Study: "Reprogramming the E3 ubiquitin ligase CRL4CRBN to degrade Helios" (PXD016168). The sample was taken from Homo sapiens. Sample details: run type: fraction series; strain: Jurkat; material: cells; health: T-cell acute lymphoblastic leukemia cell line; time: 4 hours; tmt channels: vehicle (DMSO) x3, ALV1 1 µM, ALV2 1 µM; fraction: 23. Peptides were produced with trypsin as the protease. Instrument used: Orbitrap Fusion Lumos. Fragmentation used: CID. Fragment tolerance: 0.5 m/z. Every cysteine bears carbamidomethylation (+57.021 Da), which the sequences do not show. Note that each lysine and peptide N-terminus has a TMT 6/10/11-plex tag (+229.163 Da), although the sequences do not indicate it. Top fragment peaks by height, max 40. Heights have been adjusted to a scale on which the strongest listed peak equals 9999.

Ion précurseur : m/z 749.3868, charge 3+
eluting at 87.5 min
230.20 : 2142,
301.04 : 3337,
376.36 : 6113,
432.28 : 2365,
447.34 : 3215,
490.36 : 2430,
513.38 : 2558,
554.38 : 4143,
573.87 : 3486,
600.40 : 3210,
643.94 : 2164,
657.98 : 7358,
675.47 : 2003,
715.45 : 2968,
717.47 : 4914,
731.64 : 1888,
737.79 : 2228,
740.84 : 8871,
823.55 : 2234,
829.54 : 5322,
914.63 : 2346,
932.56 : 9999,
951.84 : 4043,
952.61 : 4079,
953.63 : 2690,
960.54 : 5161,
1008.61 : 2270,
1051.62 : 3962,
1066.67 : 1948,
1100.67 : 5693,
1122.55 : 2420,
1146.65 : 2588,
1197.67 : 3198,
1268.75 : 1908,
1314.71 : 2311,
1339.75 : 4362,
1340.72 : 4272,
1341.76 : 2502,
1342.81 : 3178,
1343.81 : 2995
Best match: NPIYSQPAWMNDSHK
Confidence in the match: 0.99
PTMs: only the fixed ones
Elemental formula: C95[13C]8H154N24[15N]2O28S
Calculated mass: 2245.1356 Da
Bonds covered: 11 of 14
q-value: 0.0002
Protein: Terminal uridylyltransferase 7 (TUT7, Q5VYS8)
Protein's organism: Homo sapiens
Neutral mass: 2245.139 Da
Order taken from the database: P2-I3, S5-Q6, P7-A8
Identified fragments:
230.20 : 2142 [n/a],
301.04 : 3337 [y3++],
376.36 : 6113 [y1],
432.28 : 2365 [n/a],
447.34 : 3215 [n/a],
490.36 : 2430 [n/a],
513.38 : 2558 [y2],
554.38 : 4143 [b3],
573.87 : 3486 [y7++],
600.40 : 3210 [y3],
643.94 : 2164 [b9++],
657.98 : 7358 [y9++],
675.47 : 2003 [n/a],
715.45 : 2968 [y4],
717.47 : 4914 [b4],
731.64 : 1888 [n/a],
737.79 : 2228 [n/a],
740.84 : 8871 [n/a],
823.55 : 2234 [n/a],
829.54 : 5322 [y5],
914.63 : 2346 [b6-H2O],
932.56 : 9999 [b6],
951.84 : 4043 [y14++],
952.61 : 4079 [n/a],
953.63 : 2690 [n/a],
960.54 : 5161 [y6],
1008.61 : 2270 [n/a],
1051.62 : 3962 [n/a],
1066.67 : 1948 [n/a],
1100.67 : 5693 [b8],
1122.55 : 2420 [n/a],
1146.65 : 2588 [y7],
1197.67 : 3198 [n/a],
1268.75 : 1908 [b9-H2O],
1314.71 : 2311 [y9],
1339.75 : 4362 [n/a],
1340.72 : 4272 [n/a],
1341.76 : 2502 [n/a],
1342.81 : 3178 [n/a],
1343.81 : 2995 [n/a]